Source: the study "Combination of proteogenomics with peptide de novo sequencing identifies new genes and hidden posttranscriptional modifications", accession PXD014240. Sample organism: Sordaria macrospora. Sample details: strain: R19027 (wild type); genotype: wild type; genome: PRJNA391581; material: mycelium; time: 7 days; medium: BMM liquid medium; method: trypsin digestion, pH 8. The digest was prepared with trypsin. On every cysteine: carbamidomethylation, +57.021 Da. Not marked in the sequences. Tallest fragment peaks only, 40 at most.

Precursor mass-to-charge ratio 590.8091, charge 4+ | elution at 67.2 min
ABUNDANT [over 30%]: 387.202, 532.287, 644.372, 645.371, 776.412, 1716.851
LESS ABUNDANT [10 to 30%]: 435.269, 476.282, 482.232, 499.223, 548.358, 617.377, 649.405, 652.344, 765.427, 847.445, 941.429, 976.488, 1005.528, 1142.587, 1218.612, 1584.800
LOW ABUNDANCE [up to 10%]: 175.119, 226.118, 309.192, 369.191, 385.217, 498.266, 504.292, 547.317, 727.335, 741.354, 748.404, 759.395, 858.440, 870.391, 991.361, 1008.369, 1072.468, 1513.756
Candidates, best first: {"VREFLMAEIEHFVDPASNKK": 0.99}
Monoisotopic mass: 2359.1995 Da
Precursor error: +3.3 ppm
Bond coverage: 12 of 19
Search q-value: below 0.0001
Precursor neutral mass: 2359.207 Da
Fragment assignments: 385.217: b3, 476.282: y4, 498.266: int(PASNK), 504.292: a4, 532.287: b4, 547.317: y5, 617.377: a5, 644.372: y6, 645.371: b5, 759.395: y7, 776.412: b6, 847.445: b7, 976.488: b8, 1005.528: y9, 1142.587: y10, 1218.612: b10, 1513.756: y13, 1584.800: y14, 1716.851: b14